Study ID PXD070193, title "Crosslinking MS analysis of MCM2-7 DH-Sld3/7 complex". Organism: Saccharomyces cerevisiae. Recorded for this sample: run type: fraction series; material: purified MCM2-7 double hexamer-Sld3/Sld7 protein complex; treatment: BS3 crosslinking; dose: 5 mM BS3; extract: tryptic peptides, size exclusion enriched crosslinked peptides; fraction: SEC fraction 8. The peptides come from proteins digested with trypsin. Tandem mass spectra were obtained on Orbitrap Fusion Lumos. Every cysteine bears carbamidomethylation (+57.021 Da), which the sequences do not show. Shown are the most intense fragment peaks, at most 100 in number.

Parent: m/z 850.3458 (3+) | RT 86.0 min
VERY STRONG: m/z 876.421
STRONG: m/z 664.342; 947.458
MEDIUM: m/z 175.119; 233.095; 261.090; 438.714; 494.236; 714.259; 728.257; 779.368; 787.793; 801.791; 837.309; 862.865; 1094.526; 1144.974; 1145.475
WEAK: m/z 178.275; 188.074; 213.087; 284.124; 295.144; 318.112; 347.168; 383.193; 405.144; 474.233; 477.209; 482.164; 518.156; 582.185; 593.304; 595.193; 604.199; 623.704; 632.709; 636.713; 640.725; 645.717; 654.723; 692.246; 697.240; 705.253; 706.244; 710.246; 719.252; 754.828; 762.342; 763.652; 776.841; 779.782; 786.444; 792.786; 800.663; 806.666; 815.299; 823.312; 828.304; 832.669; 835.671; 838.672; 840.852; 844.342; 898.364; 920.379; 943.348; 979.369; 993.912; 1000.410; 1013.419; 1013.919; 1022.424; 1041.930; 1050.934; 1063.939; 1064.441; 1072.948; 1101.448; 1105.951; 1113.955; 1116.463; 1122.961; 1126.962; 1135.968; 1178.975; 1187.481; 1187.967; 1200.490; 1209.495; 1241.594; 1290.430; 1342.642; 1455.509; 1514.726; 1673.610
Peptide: MEGSTGFDGDATTFFAPDAVFGDR with a calcium ion in place of two protons (+37.947 Da); the site is not settled
ID confidence: 90%
Close rivals: none
From protein: DNA replication licensing factor MCM3 (MCM3, P24279)
Ions assigned:
876.42 y8
947.46 y9
664.34 y6
1145.48 y22^2+ isotope
1094.53 y10
438.71 y8^2+
175.12 y1
233.10 a2
1144.97 y22^2+
261.09 b2
779.37 y7
494.24 y4
862.87 y16^2+
1022.42 y19^2+
1241.59 y11
593.30 y5
1072.95 y20^2+
318.11 b3
1135.97 y22-H2O^2+
763.65 y22^3+
844.34 parent-H2O^3+
1209.50 y23^2+
474.23 y9^2+
284.12 internal APD
347.17 y3
1342.64 y12
920.38 y17^2+
1013.92 y19-NH3^2+
1116.46 y21^2+
1200.49 y23-H2O^2+
213.09 internal PD
993.91 y18^2+
806.67 y23^3+
1673.61 b16
1514.73 y14
1064.44 y20-NH3^2+
762.34 y7-NH3
1455.51 b14
1013.42 y19-H2O^2+
477.21 y4-NH3
295.14 internal FF
383.19 internal PDAV
1290.43 b13-H2O
405.14 b4
1063.94 y20-H2O^2+